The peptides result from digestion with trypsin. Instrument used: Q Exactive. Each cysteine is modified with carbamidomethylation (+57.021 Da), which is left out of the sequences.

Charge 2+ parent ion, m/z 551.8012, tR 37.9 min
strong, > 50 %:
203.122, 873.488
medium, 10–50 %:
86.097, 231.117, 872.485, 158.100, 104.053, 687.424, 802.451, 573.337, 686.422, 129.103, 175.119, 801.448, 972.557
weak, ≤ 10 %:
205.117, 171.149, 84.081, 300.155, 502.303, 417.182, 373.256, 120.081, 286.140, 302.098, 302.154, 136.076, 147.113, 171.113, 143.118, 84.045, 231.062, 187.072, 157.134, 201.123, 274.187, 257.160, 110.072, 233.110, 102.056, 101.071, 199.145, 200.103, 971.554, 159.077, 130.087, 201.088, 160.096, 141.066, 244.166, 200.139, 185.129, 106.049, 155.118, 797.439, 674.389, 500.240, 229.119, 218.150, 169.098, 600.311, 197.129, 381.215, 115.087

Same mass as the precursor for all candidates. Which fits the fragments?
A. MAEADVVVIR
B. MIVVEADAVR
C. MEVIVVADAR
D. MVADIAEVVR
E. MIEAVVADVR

MVADIAEVVR, labeled D.

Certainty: 0.99
Peak annotations: a2 (203.122); immonium L/I (86.097); b2 (231.117); y8 (872.485); immonium M (104.053); y5 (573.337); y6 (686.422); y1 (175.119); y7 (801.448); int VV-CO (171.149); int ADI (300.155); y4 (502.303); b4 (417.182); y3 (373.256); int VAD (286.140); b3 (302.154); int VA (171.113); int VA-CO (143.118); immonium E-H2O (84.045); int AD (187.072); int IA-CO (157.134); int DI-CO (201.123); y2 (274.187); y2-NH3 (257.160); immonium E (102.056); int VV (199.145); y9 (971.554); int AD-CO (159.077); int AE (201.088); int IA (185.129); int DI (229.119)